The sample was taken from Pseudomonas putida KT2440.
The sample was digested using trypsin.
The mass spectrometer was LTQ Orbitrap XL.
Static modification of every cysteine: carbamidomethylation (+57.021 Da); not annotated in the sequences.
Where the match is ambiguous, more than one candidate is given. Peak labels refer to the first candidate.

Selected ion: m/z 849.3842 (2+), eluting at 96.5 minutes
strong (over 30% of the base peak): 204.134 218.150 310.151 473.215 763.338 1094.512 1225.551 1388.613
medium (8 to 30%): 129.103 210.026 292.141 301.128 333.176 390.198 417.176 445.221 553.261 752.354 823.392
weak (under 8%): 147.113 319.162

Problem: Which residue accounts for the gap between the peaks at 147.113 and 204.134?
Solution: A gap of 57.021 fits glycine (G), residue mass 57.021.

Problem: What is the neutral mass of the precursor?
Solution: M = (m/z − 1.00728) × 2 = 1696.754 Da.

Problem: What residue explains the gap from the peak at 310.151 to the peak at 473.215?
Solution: The difference is 163.064, which corresponds to tyrosine (Y), residue mass 163.063.

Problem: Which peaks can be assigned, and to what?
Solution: 147.11 y1+, 204.13 y2+, 319.16 y3+, 390.20 y4+, 553.26 y5+, 752.35 y7+, 823.39 y8+, 1094.51 y11+, 1225.55 y12+, 1388.61 y13+, 763.34 y14++, 310.15 b3+, 473.22 b4+, 129.10 y1-H2O+, 292.14 b3-H2O+, 445.22 a4+, 301.13 internal-HY

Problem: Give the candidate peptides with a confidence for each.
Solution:
* ATHYMGDVAAQYADGK | high

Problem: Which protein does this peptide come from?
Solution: Biosynthetic arginine decarboxylase (speA, Q88QC7), residues 404 to 419.

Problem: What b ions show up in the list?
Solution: b3 and b4.

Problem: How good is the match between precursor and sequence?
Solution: From the calculated m/z, 849.3830, an error of +1.4 ppm follows.

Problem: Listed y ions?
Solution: y1, y2, y3, y4, y5, y7, y8, y11, y12, y13 and y14.